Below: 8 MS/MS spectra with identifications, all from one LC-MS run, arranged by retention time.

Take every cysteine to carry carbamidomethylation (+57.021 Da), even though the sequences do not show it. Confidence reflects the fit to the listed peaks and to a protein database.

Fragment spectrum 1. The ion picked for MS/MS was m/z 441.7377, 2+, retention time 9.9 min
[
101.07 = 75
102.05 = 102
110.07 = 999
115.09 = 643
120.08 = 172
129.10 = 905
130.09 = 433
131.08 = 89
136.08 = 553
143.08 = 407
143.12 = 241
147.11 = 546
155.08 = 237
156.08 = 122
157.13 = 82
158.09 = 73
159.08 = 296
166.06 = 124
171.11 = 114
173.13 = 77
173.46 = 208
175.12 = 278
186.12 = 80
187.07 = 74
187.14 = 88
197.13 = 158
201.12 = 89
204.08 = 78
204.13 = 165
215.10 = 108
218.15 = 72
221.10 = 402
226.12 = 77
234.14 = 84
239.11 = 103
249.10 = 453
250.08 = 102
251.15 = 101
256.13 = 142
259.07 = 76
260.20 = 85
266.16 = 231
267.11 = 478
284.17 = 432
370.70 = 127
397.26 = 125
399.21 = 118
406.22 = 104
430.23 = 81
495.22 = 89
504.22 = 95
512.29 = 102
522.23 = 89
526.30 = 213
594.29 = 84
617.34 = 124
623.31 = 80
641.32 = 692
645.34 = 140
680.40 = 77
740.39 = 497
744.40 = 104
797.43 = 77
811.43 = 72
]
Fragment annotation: {"147.11": "y1", "284.17": "y2", "397.26": "y3", "526.30": "y4", "641.32": "y5", "740.39": "y6", "370.70": "y6^2", "811.43": "y7", "406.22": "y7^2", "143.08": "b2", "129.10": "y1-18", "130.09": "y1-17", "266.16": "y2-18", "623.31": "y5-18", "115.09": "a2", "495.22": "internal DELH", "102.05": "immonium E", "110.07": "immonium H"}
Putative peptide: AAVDELHK, 99%
Error: +0.2 ppm
Observed mass: 881.461 Da

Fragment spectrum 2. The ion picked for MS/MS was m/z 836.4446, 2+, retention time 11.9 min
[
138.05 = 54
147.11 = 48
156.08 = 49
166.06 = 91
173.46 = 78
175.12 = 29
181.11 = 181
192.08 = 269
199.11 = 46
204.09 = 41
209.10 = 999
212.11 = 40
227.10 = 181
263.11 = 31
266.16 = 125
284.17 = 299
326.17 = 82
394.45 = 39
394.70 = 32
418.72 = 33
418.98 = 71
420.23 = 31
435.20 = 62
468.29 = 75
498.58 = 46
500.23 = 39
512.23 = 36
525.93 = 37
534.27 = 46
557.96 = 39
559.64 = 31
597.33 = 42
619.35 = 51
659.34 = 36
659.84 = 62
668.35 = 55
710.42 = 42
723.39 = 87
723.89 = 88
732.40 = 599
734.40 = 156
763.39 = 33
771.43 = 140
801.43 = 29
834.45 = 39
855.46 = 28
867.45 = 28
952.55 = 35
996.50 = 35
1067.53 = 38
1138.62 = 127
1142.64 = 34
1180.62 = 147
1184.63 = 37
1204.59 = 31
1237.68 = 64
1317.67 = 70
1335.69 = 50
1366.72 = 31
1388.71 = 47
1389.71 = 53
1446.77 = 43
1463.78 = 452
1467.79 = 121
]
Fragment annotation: {"147.11": "y1", "284.17": "y2", "468.29": "y4", "597.33": "y5", "710.42": "y6", "952.55": "y8", "1138.62": "y10", "1237.68": "y11", "619.35": "y11^2", "1366.72": "y12", "1463.78": "y13", "732.40": "y13^2", "209.10": "b2", "435.20": "b4", "534.27": "b5", "1204.59": "b11", "1388.71": "b13", "763.39": "b14^2", "266.16": "y2-18", "723.39": "y13-18^2", "723.89": "y13-17^2", "181.11": "a2", "199.11": "internal PE-28", "227.10": "internal PE", "326.17": "internal PEV", "512.23": "internal PEVGE", "1389.71": "b13 iso1"}
Putative peptide: AHPEVGENKLEAIHK, 98%
Error: +0.4 ppm
Observed mass: 1670.875 Da

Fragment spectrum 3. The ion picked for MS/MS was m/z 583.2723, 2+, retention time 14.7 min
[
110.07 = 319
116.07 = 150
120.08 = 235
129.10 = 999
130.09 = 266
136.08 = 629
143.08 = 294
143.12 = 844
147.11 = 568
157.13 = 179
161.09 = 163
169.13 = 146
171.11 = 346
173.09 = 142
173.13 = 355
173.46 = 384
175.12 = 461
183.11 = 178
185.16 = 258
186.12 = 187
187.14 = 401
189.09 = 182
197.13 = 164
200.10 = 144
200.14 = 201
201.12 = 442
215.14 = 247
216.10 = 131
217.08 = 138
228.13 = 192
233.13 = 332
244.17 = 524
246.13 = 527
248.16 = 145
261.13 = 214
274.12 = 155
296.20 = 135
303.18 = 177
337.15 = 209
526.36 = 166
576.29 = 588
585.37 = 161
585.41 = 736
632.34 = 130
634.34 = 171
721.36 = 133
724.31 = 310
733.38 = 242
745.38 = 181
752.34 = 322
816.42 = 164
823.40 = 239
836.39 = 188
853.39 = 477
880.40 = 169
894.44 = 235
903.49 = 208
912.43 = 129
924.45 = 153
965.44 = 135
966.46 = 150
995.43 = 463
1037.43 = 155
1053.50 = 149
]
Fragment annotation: {"147.11": "y1", "244.17": "y2", "724.31": "y6", "880.40": "y8", "995.43": "y9", "171.11": "b2", "129.10": "y1-18", "130.09": "y1-17", "143.12": "a2", "136.08": "immonium Y"}
Putative peptide: AVDGVYDSDPK, 99%
Error: +0.1 ppm
Observed mass: 1164.530 Da

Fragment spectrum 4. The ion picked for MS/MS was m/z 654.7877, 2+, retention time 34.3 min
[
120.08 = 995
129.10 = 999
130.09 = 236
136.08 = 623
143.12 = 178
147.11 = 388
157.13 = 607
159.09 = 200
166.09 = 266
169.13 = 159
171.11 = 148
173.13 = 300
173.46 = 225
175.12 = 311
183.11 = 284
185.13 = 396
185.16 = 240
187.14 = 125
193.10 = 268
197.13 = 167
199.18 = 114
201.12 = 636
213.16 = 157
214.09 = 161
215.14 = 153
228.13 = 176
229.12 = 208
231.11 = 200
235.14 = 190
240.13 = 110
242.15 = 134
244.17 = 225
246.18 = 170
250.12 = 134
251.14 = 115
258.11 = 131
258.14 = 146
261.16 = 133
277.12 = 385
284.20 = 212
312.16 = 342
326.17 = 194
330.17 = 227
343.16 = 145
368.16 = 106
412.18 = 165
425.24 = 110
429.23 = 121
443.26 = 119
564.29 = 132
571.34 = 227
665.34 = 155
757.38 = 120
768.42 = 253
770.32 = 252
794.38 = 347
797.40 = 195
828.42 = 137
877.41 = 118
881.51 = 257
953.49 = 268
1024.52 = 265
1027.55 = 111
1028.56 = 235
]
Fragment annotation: {"175.12": "y1", "564.29": "y4", "665.34": "y5", "794.38": "y6", "368.16": "b3", "877.41": "y7-64", "193.10": "a2", "120.08": "immonium F", "136.08": "immonium Y"}
Putative peptide: GYFM(ox)ETFNQR, 99%
Error: +0.3 ppm
Observed mass: 1307.561 Da
Looks chimeric with: AIVAGVTSAYVEK (2+), giving y1 147.11, b2 185.13, b3 284.20, y7 797.40, y9 953.49, y10 1024.52

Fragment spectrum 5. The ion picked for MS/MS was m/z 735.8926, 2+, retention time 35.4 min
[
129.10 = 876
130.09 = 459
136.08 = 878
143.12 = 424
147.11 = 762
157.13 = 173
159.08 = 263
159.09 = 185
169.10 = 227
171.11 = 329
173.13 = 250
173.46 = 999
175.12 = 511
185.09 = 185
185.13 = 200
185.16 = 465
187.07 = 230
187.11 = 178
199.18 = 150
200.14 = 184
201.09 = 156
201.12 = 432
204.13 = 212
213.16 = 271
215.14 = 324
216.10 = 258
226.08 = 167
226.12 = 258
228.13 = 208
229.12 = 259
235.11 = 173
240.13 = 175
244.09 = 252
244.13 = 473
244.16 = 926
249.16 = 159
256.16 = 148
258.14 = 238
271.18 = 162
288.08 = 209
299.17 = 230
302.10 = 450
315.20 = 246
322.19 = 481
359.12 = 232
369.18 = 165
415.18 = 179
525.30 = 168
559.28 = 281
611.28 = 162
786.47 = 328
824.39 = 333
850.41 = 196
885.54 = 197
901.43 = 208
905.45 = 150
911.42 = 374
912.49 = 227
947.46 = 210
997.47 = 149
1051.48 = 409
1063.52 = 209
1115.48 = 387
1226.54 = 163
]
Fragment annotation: {"147.11": "y1", "244.16": "y2", "786.47": "y8", "885.54": "y9", "129.10": "y1-18", "130.09": "y1-17", "187.11": "a2"}
Putative peptide: VDDGAQVASITAVPK, 90%
Error: -1.3 ppm
Observed mass: 1469.771 Da

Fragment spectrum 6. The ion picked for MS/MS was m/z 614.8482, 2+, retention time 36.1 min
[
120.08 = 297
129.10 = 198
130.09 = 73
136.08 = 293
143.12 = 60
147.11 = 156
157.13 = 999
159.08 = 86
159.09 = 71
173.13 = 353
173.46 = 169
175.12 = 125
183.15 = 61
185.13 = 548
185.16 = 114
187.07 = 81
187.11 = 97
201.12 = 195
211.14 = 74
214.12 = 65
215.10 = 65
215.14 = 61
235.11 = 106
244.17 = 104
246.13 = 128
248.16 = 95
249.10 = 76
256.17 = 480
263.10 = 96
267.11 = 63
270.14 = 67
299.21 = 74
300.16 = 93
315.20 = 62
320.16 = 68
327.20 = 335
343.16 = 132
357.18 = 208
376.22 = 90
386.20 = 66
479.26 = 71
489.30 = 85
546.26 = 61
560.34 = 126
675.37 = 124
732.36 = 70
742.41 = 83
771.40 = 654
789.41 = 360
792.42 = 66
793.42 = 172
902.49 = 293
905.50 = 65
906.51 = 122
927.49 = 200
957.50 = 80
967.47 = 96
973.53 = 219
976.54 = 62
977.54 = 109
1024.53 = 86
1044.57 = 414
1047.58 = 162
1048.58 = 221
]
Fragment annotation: {"147.11": "y1", "248.16": "y2", "376.22": "y3", "489.30": "y4", "560.34": "y5", "675.37": "y6", "789.41": "y7", "902.49": "y8", "973.53": "y9", "1044.57": "y10", "185.13": "b2", "256.17": "b3", "327.20": "b4", "129.10": "y1-18", "130.09": "y1-17", "771.40": "y7-18", "386.20": "y7-18^2", "157.13": "a2", "299.21": "a4", "159.08": "internal DA-28", "187.07": "internal DA", "300.16": "internal DAL", "343.16": "internal IND"}
Putative peptide: AIAAINDALQTK, 99%
Error: -0.4 ppm
Observed mass: 1227.682 Da

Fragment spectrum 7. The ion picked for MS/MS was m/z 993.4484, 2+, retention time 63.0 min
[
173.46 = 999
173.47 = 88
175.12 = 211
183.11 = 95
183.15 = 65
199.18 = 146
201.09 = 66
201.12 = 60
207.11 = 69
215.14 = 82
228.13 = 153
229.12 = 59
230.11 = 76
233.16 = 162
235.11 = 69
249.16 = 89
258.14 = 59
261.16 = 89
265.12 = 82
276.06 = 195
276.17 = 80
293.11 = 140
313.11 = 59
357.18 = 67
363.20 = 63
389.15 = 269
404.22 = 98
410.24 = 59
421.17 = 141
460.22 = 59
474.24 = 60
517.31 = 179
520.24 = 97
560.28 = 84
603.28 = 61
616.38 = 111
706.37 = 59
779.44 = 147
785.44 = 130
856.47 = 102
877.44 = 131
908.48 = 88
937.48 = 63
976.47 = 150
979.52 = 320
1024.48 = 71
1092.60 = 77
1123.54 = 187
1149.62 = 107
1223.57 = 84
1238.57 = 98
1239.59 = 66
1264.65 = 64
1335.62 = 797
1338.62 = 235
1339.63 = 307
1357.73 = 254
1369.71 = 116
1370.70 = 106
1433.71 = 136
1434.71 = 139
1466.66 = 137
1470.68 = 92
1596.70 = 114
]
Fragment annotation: {"175.12": "y1", "560.28": "y5", "976.47": "y9", "1123.54": "y10", "1238.57": "y11", "1335.62": "y12", "1466.66": "y13", "228.13": "b3", "520.24": "b5", "258.14": "internal SLG", "421.17": "internal GAYE"}
Putative peptide: VGAYEMPDFSESLGVNDR, 90%
Error: -0.7 ppm
Observed mass: 1984.882 Da

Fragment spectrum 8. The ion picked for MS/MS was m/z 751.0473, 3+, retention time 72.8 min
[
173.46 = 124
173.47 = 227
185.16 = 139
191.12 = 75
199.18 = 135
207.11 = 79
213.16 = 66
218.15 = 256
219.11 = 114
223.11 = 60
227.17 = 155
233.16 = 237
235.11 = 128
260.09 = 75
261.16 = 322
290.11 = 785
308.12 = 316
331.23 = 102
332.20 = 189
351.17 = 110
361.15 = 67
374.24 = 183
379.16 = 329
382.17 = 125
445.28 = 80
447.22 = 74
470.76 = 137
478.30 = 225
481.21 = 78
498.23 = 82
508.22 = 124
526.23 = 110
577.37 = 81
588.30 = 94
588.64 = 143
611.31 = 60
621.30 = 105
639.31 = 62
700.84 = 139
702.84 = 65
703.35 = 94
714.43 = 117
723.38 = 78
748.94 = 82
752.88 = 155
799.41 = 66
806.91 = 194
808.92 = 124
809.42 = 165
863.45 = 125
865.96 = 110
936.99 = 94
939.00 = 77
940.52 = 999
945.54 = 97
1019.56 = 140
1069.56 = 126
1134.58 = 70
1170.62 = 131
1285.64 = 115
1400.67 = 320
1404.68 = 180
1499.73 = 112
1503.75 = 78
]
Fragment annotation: {"218.15": "y2", "331.23": "y3", "478.30": "y4", "577.37": "y5", "714.43": "y6", "940.52": "y8", "470.76": "y8^2", "1069.56": "y9", "1170.62": "y10", "1285.64": "y11", "1400.67": "y12", "700.84": "y12^2", "1499.73": "y13", "806.91": "y14^2", "863.45": "y15^2", "936.99": "y16^2", "308.12": "b3", "379.16": "b4", "526.23": "b5", "639.31": "b6", "290.11": "b3-18", "361.15": "b4-18", "508.22": "b5-18", "621.30": "b6-18", "351.17": "a4", "498.23": "a5", "185.16": "internal LV-28", "191.12": "internal AF-28", "199.18": "internal LL-28", "207.11": "internal YA-28", "213.16": "internal LV", "219.11": "internal AF", "227.17": "internal LL", "233.16": "internal FL-28", "235.11": "internal YA", "261.16": "internal FL", "332.20": "internal AFL", "374.24": "internal FLL", "382.17": "internal YAF", "445.28": "internal AFLL", "723.38": "internal PEHVFI"}
Putative peptide: GSYAFLLVDDTEPEHVFIAK, 99%
Error: -0.3 ppm
Observed mass: 2250.120 Da

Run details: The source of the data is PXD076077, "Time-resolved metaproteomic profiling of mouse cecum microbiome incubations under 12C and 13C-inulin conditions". The peptides result from digestion with trypsin. Data were collected with HCD fragmentation on Orbitrap Fusion.